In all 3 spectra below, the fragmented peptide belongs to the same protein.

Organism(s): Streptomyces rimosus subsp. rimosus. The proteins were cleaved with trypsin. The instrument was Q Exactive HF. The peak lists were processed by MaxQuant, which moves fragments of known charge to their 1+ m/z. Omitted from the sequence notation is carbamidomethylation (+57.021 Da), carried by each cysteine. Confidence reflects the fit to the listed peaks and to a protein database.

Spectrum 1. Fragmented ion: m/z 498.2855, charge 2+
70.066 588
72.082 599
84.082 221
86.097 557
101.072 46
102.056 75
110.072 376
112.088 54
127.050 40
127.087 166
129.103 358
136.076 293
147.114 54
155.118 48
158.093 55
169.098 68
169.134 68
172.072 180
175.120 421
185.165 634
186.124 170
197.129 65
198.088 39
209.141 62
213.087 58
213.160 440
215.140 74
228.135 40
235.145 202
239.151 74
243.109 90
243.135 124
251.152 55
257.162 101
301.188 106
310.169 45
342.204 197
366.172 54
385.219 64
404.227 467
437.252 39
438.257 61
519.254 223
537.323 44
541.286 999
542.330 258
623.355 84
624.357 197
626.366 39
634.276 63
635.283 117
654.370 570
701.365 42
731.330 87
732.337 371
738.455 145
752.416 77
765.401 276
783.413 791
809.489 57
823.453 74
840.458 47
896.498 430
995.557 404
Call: VLELHGTAR, probability 0.99
Assigned peaks:
* 541.286 = y5
* 783.413 = y7
* 185.165 = a2
* 72.082 = immonium V
* 654.370 = y6
* 86.097 = immonium L/I
* 404.227 = y4
* 213.160 = b2
* 896.498 = y8
* 175.120 = y1
* 110.072 = immonium H
* 765.401 = y7-18
* 342.204 = b3
* 243.135 = LE internal
* 102.056 = immonium E
* 215.140 = LE-28 internal
* 251.152 = LH internal
* 158.093 = y1-17
* 112.088 = immonium R-17

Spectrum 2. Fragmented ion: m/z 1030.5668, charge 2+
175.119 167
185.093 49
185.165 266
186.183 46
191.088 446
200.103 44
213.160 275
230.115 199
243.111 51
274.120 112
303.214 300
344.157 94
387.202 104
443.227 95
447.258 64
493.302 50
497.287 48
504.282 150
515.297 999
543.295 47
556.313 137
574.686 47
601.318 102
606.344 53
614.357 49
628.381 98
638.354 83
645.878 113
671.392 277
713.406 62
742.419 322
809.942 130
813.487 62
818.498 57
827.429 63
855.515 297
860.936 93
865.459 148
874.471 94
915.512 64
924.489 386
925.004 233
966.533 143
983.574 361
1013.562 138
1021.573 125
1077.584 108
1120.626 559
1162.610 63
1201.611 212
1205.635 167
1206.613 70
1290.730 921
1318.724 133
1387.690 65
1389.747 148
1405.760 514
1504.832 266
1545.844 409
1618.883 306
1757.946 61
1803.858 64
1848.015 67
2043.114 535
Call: VITQNVDGLHQLAGVPDRK, probability 0.99
Assigned peaks:
* 515.297 = y4
* 1290.730 = y12
* 1120.626 = y10
* 1405.760 = y13
* 1545.844 = b15
* 924.489 = y17^2
* 983.574 = y9
* 742.419 = y7
* 1618.883 = y15
* 303.214 = y2
* 855.515 = y8
* 671.392 = y6
* 213.160 = b2
* 1504.832 = y14
* 185.165 = a2
* 230.115 = TQ internal
* 1205.635 = b11
* 865.459 = y16-17^2
* 1389.747 = b13
* 966.533 = y9-17
* 556.313 = b5
* 1318.724 = b12
* 809.942 = y15^2
* 1021.573 = precursor-18^2
* 645.878 = y12^2
* 1077.584 = b10
* 443.227 = TQNV internal
* 344.157 = TQN internal
* 638.354 = b6-17
* 1848.015 = y17
* 827.429 = b8
* 1757.946 = b17
* 243.111 = QN internal
* 614.357 = y5
* 497.287 = y4-18

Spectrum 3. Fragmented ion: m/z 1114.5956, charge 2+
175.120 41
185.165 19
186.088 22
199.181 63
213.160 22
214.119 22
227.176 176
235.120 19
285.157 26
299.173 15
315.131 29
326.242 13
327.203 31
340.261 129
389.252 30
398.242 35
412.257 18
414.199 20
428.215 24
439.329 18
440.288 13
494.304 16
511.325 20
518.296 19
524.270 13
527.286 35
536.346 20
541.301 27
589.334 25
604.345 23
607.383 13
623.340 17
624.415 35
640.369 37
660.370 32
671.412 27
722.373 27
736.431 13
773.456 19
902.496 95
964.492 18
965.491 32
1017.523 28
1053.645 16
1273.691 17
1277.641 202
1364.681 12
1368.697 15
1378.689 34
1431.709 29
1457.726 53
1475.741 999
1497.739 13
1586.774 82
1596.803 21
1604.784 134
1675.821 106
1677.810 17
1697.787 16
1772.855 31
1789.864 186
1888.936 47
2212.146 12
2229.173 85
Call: LIIVNAEPTPYDELAAETIR, probability 0.99
Assigned peaks:
* 1475.741 = y13
* 1277.641 = y11
* 1789.864 = y16
* 227.176 = b2
* 1604.784 = y14
* 340.261 = b3
* 1675.821 = y15
* 902.496 = y8
* 1586.774 = y14-18
* 199.181 = a2
* 1457.726 = y13-18
* 1888.936 = y17
* 175.120 = y1
* 398.242 = IVNA internal
* 624.415 = b6
* 1378.689 = y12
* 660.370 = y6
* 327.203 = IVN internal
* 389.252 = y3
* 315.131 = NAE internal
* 1017.523 = y9
* 285.157 = VNA internal
* 589.334 = y5
* 186.088 = NA internal
* 213.160 = IV internal
* 214.119 = VN internal
* 414.199 = VNAE internal
* 536.346 = b5-17
* 518.296 = y4
* 773.456 = y7
* 185.165 = IV-28 internal
* 439.329 = b4
* 326.242 = IIV internal
* 607.383 = b6-17
* 736.431 = b7-17
* 440.288 = IIVN internal

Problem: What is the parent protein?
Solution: protein acetyllysine N-acetyltransferase (cobB2, A0ABY3YWA5).

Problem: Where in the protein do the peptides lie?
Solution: VITQNVDGLHQLAGVPDRK (102-120), VLELHGTAR (121-129), LIIVNAEPTPYDELAAETIR (220-239).

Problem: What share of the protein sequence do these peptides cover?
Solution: They cover 19% of the protein, 48 of its 255 residues.